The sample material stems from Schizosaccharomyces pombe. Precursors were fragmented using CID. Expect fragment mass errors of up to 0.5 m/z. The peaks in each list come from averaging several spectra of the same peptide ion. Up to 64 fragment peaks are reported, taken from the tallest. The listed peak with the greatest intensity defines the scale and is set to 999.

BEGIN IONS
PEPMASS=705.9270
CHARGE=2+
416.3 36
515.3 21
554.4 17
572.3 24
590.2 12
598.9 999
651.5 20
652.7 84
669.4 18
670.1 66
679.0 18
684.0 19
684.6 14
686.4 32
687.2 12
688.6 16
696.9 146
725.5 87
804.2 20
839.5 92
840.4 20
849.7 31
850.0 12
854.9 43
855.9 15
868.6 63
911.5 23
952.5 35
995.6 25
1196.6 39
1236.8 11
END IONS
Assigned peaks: 416.3 y3 +LQR | 515.3 y4 +V | 725.5 y6 +PL | 839.5 y7 +N | 952.5 y8 +I | 1196.6 y10 +PF | 598.9 y10 2+ | 572.3 b5 | 686.4 b6 +N | 995.6 b9 +PLV | 1236.8 b11 +LQ | 669.4 b6-NH3 | 868.6 a8 | 696.9 precursor-H2O 2+ | 840.4 y7 iso1
Proposed peptide: LTPFINPLVLQR
Probability correct: 0.99
PTMs: none | Theoretical neutral mass: 1409.8395 Da | Intensity explained: 80% | Bonds covered: 7 of 11 | From protein: Probable proline dehydrogenase, mitochondrial (SPCC70.03c, O74524) | Protein positions: 199-210 | Residues the ladder does not order: L1-T2, P3-F4, P7-L8, L10-Q11